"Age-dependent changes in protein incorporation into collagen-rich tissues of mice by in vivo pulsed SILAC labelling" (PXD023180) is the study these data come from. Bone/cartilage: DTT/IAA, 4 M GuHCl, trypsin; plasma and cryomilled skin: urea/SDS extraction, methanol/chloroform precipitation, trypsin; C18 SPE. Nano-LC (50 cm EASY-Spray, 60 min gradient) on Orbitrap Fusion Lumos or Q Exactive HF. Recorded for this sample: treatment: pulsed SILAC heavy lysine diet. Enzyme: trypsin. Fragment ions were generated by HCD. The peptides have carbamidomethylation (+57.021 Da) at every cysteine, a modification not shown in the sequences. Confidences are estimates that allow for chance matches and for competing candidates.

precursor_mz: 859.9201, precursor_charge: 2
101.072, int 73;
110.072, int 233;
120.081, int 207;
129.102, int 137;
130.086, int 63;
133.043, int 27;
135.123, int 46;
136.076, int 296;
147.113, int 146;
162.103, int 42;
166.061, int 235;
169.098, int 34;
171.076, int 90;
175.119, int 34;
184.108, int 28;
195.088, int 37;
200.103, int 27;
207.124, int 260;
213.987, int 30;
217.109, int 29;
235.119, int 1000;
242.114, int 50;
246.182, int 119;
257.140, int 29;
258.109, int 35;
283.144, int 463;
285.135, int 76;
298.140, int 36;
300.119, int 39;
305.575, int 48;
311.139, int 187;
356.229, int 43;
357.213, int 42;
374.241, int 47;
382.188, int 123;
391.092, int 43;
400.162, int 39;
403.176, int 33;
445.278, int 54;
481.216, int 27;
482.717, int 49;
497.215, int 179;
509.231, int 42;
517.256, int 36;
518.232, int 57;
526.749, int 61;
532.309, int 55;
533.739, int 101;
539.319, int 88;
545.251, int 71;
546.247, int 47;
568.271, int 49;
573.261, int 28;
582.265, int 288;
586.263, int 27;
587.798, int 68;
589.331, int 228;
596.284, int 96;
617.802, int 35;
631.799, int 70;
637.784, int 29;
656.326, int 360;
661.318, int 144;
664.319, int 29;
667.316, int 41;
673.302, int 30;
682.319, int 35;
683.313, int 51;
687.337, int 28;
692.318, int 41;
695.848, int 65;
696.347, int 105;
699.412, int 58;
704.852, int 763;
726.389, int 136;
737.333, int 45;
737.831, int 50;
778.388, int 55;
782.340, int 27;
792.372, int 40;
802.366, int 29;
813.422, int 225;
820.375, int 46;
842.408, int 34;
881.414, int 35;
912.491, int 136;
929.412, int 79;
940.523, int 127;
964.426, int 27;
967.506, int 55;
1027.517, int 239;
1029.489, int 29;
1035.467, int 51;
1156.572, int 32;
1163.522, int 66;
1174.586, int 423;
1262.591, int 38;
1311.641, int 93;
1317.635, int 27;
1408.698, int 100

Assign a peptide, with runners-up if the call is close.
{"YFPHFDVSHGSAQVK": 0.99}

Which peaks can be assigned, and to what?
| m/z | ion |
|---|---|
| 101.072 | immonium Q |
| 110.072 | immonium H |
| 120.081 | immonium F |
| 129.102 | y1-18 |
| 130.086 | y1-17 |
| 136.076 | immonium Y |
| 147.113 | y1 |
| 195.088 | internal-HG |
| 200.103 | internal-AQ |
| 207.124 | internal-PH-28 |
| 235.119 | internal-PH |
| 246.182 | y2 |
| 257.140 | internal-HF-28 |
| 283.144 | a2 |
| 285.135 | internal-HF |
| 311.139 | b2 |
| 356.229 | y3-18 |
| 357.213 | y3-17 |
| 374.241 | y3 |
| 382.188 | internal-FPH |
| 400.162 | internal-HFD |
| 445.278 | y4 |
| 497.215 | internal-PHFD |
| 517.256 | a4 |
| 532.309 | y5 |
| 545.251 | b4 |
| 587.798 | y11(2+) |
| 589.331 | y6 |
| 596.284 | internal-PHFDV |
| 637.784 | b11(2+) |
| 656.326 | y12(2+) |
| 673.302 | b12(2+) |
| 683.313 | internal-PHFDVS |
| 692.318 | b5 |
| 695.848 | y13-18(2+) |
| 696.347 | y13-18(2+) iso1 |
| 704.852 | y13(2+) |
| 726.389 | y7 |
| 737.333 | b13(2+) |
| 737.831 | b13(2+) iso1 |
| 778.388 | y14(2+) |
| 813.422 | y8 |
| 912.491 | y9 |
| 1027.517 | y10 |
| 1156.572 | y11-18 |
| 1174.586 | y11 |
| 1311.641 | y12 |
| 1408.698 | y13 |

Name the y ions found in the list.
y1, y2, y3, y4, y5, y6, y7, y8, y9, y10, y11, y12, y13 and y14.

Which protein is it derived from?
Hemoglobin subunit alpha (Hba, P01942), residues 43 to 57 (not unique: other genes encoding it, 8).